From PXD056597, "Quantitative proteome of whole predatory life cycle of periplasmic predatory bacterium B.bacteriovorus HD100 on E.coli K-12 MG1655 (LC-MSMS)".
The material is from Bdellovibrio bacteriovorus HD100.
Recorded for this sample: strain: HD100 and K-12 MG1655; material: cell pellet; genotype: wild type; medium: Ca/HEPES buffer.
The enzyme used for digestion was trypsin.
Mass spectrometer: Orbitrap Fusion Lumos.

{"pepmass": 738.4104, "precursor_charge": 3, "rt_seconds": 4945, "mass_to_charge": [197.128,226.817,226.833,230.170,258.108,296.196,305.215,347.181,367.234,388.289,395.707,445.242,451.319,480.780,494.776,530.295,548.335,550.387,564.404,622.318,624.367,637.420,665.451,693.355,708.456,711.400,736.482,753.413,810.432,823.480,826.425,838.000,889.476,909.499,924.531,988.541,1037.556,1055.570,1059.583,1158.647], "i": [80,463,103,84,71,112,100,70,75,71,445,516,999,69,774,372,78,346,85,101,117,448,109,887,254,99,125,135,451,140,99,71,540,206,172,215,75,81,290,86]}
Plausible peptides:
#1 (tmtpro)-MEGAPVVAVMTDASVK(tmtpro) [99%]
Modified residues: a TMTpro tag on the N-terminus and a TMTpro tag on K16
Chemical formula: C84[13C]14H167N19[15N]4O29S2
Precursor mass error: +0.1 ppm
Backbone bonds with an ion: 12 of 15
Source protein: Efflux transporter (nolG, Q6MIU0)
Measured neutral mass: 2212.209 Da
Order taken from the database: M1-G3, P5-V6
Fragment matches:
451.319  y1
550.387  y2
637.420  y3
708.456  y4
823.480  y5
924.531  y6
1055.570  y7
622.318  b3
693.355  b4
889.476  b6
988.541  b7
1059.583  b8
1158.647  b9
1037.556  y7-H2O
197.128  internal PV
258.108  internal EGA
296.196  internal PVV
367.234  internal APVV
305.215  intact tag
Looks chimeric with: (tmtpro)-FTAEGVQEIDYK(tmtpro)DIATLK(tmtpro)/4 at m/z 739.17, with y2 564.404, b3 624.367, y3 665.451, b4 753.413, b5 810.432, b6 909.499